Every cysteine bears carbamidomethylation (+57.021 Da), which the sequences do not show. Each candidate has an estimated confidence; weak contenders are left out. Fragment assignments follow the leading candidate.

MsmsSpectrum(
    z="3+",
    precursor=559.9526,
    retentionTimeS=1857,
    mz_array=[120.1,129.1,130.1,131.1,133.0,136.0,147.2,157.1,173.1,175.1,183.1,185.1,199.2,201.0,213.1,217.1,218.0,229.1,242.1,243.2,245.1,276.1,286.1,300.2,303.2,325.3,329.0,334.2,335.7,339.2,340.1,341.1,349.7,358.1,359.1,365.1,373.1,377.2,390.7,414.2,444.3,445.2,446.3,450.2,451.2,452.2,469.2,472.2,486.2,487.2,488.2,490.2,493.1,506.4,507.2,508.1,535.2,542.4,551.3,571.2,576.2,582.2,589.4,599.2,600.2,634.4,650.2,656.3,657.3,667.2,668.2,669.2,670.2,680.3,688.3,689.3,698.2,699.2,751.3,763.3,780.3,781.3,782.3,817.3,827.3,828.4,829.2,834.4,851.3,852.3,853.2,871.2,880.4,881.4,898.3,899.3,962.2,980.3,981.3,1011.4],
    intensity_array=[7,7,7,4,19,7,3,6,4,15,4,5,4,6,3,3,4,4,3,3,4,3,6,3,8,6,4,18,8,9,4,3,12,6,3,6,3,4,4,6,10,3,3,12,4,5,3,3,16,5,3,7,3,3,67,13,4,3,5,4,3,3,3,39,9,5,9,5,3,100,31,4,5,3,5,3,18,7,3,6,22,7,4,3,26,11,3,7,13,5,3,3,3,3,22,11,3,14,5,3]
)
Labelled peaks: [(175.1, "y_1"), (450.2, "y_3"), (507.2, "y_4"), (667.2, "y_5"), (334.2, "y_5^2"), (780.3, "y_6"), (851.3, "y_7"), (980.3, "y_8"), (245.1, "b_2"), (358.1, "b_3"), (486.2, "b_4"), (599.2, "b_5"), (698.2, "b_6"), (349.7, "b_6^2"), (827.3, "b_7"), (898.3, "b_8"), (1011.4, "b_9"), (650.2, "y_5-NH3"), (763.3, "y_6-NH3"), (469.2, "b_4-NH3"), (582.2, "b_5-NH3"), (680.3, "b_6-H2O"), (451.2, "y_3 isotope"), (487.2, "b_4 isotope"), (508.1, "y_4 isotope"), (600.2, "b_5 isotope"), (668.2, "y_5 isotope"), (699.2, "b_6 isotope"), (781.3, "y_6 isotope"), (828.4, "b_7 isotope"), (852.3, "y_7 isotope"), (899.3, "b_8 isotope"), (981.3, "y_8 isotope")]
Interpretation: M[Oxidation]PLQLVEALCGFQR
Match confidence: 0.99
Modifications: oxidation on M1
Intensity explained: 63%
Bonds covered: 11 of 13
Organism: Drosophila melanogaster
Order taken from the database: M1-P2, F12-Q13

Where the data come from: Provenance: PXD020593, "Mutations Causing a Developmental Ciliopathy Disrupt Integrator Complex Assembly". Species in the dataset: Drosophila melanogaster and Homo sapiens. The protein sample was treated with trypsin for digestion. The instrument in this experiment was Orbitrap Fusion. MS2 resolution: low (0.5 m/z tolerance).